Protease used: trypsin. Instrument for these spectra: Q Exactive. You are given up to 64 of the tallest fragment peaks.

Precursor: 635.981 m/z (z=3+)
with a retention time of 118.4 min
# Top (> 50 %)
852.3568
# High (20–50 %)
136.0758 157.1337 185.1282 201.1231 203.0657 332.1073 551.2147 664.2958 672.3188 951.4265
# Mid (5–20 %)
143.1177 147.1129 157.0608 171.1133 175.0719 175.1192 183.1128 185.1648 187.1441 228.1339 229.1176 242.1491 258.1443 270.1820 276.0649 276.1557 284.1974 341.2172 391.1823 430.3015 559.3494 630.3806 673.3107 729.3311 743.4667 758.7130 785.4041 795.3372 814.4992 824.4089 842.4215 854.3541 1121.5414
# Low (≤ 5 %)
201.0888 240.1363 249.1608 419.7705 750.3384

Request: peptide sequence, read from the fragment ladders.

The 3+ precursor ion, m/z 635.981, has neutral mass 1904.921 Da.

Stepping through the y ions from the C-terminus, beginning from water plus a proton (19.018):
y1 147.1129: +128.0951 = K
y2 276.1557: +129.0428 = E
y3 391.1823: +115.0266 = D
y4 551.2147: +160.0324 = C(+57.02)
y5 664.2958: +113.0811 = L/I
y6 795.3372: +131.0414 = M
y7 852.3568: +57.0196 = G
y8 951.4265: +99.0697 = V
y10 1121.5414: +170.1149 = possibly A + V, or G + L/I
From the final y ion to the full peptide (MH+): 784.39 = an open gap

Series: b; read from: N-terminus; start: a proton (1.007):
b2 203.0657: +202.0584 = possibly A + M, or D + S
b3 332.1073: +129.0416 = E
b ion 672.3188: +340.2115 = an open gap
b ion 785.4041: +113.0853 = L/I
b ion 842.4215: +57.0174 = G

Given the precursor mass, the b ion at 842.4215 and the y ion at 951.4265 break bonds that are 113.09 apart: L/I

Putting the steps together: [202.0584]E[340.2115]LGLVGMLC(cam)DEK. This is not a full sequence. Mass does not tell L from I, so L stands for either.

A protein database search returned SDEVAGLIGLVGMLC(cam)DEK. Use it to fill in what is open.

SD accounts for the 202.0584 gap (calc. 202.059).
VAGL accounts for the 340.2115 gap (calc. 340.211).
The whole peptide comes to 1904.922 Da, against 1904.921 measured.

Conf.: secure, 99%
Assignments: {"y1": 147.1129, "y2": 276.1557, "y3": 391.1823, "y4": 551.2147, "y5": 664.2958, "y6": 795.3372, "y7": 852.3568, "y8": 951.4265, "y10": 1121.5414, "b2": 203.0657, "b3": 332.1073, "b7": 672.3188, "b8": 785.4041, "b9": 842.4215, "y2-H2O": 258.1443, "b9-H2O": 824.4089, "a2": 175.0719, "int(VA-CO)": 143.1177, "int(VA)": 171.1133, "int(EV-CO)": 201.1231, "int(VAG)": 228.1339, "int(EV)": 229.1176, "int(AGL)": 242.1491, "int(GLV)": 270.1820, "int(C(cam)D)": 276.0649, "int(GLI)": 284.1974, "int(VAGL)": 341.2172}